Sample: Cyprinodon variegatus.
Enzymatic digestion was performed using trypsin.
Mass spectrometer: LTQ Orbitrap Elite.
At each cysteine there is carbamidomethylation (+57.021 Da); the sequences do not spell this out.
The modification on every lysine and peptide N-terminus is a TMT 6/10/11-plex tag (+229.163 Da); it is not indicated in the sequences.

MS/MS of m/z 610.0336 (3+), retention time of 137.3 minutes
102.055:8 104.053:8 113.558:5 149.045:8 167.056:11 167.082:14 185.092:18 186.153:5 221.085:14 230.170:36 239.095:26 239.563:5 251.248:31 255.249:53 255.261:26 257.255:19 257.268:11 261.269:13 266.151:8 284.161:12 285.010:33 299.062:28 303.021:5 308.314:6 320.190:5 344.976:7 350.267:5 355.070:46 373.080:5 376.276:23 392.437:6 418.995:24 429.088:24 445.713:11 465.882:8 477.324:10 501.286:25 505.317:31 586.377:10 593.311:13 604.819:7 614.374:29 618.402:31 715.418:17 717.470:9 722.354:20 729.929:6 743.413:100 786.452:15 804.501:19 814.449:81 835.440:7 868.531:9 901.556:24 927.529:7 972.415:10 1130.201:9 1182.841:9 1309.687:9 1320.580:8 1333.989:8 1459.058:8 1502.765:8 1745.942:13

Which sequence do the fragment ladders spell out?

Taking the precursor at m/z 610.0336 with its charge of 3+, we get a neutral mass of 1827.079 Da.

y series, C-terminal end first, starting from the mass of water plus a proton (19.018):
y1 376.276: +357.258 = K(+229.16)
y2 505.317: +129.041 = E
y3 618.402: +113.085 = L/I
y4 717.470: +99.068 = V
y5 804.501: +87.031 = S
y6 901.556: +97.055 = P
The gap from the last y ion to the whole peptide (MH+) is 926.53, which corresponds to unidentified residues

b series, N-terminal end first, starting from the mass of a proton (1.007):
b(n) 501.286: +500.279 = a gap (could be D + R, after taking off the terminal +229.16, in either order)
b(n) 614.374: +113.088 = L/I
b(n) 743.413: +129.039 = E
b(n) 814.449: +71.036 = A
b(n) 927.529: +113.080 = L/I

Partial sequence: <gap 500.279>LEALPSVLEK. L is written for L/I.

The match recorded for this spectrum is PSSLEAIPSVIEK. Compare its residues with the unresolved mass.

- (tmt)-PSS: calculated 500.280, observed 500.279
Calculated mass 1827.076 Da; observed 1827.079 Da.

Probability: 0.99
Matched peaks: 102.055 (immonium E), 230.170 (tag ion), 266.151 (int PSV-H2O), 284.161 (int PSV), 376.276 (y1), 501.286 (b3), 505.317 (y2), 586.377 (a4), 614.374 (b4), 618.402 (y3), 715.418 (a5), 717.470 (y4), 743.413 (b5), 786.452 (a6), 804.501 (y5), 814.449 (b6), 901.556 (y6), 927.529 (b7)